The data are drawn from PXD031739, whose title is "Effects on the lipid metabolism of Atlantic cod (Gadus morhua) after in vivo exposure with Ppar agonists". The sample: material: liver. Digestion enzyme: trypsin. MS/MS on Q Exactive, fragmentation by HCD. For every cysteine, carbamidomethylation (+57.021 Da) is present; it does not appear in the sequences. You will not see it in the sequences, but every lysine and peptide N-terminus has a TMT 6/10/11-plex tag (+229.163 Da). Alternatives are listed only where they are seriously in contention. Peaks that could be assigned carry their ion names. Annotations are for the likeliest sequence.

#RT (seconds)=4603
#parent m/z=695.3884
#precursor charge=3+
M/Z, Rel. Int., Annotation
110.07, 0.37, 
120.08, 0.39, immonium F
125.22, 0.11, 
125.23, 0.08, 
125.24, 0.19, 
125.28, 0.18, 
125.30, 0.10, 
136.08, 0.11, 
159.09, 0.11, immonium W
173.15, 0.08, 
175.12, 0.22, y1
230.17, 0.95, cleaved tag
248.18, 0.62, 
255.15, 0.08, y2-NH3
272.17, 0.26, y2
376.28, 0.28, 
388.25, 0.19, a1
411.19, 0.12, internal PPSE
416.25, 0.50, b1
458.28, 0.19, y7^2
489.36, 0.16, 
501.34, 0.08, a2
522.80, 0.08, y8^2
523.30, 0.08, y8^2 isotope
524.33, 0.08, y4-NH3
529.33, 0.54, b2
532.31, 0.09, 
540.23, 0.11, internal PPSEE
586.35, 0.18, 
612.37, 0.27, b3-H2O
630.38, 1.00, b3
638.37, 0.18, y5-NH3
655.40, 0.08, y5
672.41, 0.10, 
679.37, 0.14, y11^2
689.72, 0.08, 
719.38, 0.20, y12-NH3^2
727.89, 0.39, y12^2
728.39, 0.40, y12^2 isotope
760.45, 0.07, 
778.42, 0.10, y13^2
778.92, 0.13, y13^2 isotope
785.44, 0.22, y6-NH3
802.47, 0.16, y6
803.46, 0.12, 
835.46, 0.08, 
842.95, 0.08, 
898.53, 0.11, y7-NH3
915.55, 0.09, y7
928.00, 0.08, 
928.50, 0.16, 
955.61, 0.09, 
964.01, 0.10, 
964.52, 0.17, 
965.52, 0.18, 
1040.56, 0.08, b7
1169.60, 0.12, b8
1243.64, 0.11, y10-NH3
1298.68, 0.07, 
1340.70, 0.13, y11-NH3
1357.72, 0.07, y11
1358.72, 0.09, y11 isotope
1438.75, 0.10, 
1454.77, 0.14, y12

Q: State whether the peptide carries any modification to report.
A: No reportable modification.

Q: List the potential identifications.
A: WITPPSEELFNLRPR
Est. probability: 99%
Also possible: nothing close

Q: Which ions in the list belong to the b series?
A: b1, b2, b3, b7 and b8.

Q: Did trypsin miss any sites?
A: It has none.

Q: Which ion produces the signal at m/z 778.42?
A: The signal at m/z 778.42 corresponds to y13^2, namely the last 13 residues (TPPSEELFNLRPR), charge 2+.